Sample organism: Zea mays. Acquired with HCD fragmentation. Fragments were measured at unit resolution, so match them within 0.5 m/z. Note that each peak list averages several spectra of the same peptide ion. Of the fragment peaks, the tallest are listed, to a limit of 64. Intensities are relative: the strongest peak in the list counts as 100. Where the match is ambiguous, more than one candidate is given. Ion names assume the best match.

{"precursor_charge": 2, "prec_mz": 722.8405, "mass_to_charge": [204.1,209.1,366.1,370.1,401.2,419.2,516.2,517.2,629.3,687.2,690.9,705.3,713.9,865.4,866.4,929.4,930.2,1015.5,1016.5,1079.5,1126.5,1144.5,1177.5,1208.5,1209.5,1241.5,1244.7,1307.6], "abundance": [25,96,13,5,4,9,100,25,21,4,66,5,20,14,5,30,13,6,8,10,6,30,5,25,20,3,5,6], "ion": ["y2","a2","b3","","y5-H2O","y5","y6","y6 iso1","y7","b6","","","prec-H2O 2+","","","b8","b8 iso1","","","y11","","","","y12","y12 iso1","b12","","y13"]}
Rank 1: HVESM(+15.99)SELPSGAGK
Conf.: high, 99%
Other contenders: none found
Modified residues: oxidation on M5
Calculated mass: 1443.6664 Da